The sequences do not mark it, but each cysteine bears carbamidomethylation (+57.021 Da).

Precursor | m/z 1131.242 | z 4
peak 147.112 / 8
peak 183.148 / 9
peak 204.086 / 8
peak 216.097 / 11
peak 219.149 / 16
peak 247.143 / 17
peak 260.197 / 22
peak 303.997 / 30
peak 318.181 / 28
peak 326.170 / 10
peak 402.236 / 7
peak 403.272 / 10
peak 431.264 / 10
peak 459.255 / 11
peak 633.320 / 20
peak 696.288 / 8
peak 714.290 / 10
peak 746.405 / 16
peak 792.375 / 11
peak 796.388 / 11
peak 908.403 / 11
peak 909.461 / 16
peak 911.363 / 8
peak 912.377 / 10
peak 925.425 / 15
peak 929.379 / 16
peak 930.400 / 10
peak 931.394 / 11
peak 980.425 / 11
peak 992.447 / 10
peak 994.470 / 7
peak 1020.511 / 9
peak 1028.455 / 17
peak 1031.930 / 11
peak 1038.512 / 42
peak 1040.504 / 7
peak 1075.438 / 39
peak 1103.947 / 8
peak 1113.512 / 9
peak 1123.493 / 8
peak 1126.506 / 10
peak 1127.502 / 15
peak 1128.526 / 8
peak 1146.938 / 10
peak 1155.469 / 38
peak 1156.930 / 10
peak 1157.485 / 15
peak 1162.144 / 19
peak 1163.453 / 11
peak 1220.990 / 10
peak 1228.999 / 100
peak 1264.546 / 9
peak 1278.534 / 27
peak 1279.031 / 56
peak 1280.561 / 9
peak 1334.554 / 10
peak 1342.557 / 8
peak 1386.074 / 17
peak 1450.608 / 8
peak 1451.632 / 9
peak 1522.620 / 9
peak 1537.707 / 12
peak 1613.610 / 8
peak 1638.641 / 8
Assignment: FVAISDLYEPIDDGSESQVFCSCSYDATTHFETTCNDIK
Match confidence: almost certain
Other possibilities: none
Mods: only the fixed ones | Calculated monoisotopic mass: 4520.9247 Da | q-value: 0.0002 | Species: Bos taurus | Precursor neutral mass: 4520.939 Da | Order taken from the database: F1-V2, S5-D6, P10-D13, G14-S15, C23-S24, Y25-D26, A27-T29, E32-D37
Peaks accounted for: 147.112 y1+, 216.097 internal SQ, 219.149 a2+, 247.143 b2+, 260.197 y2+, 318.181 b3+, 326.170 internal PID, 403.272 a4+, 431.264 b4+, 633.320 b6+, 746.405 b7+, 908.403 y15++, 909.461 b8+, 980.425 y8+, 1020.511 b9-H2O+, 1031.930 y17++, 1038.512 b9+, 1075.438 y18++, 1127.502 y9+, 1146.938 y19-NH3++, 1155.469 y19++, 1162.144 y30+++, 1228.999 y20++, 1264.546 y10+, 1278.534 y21++, 1279.031 y21++ isotope, 1342.557 y22++, 1386.074 y23++, 1450.608 y24++, 1522.620 y26++, 1537.707 y13+

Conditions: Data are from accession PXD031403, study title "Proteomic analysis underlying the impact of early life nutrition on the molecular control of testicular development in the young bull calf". Taxonomy: Bos taurus. Experimental condition: material: testes parenchyma. Digest: trypsin. Recorded with HCD fragmentation (instrument: Q Exactive).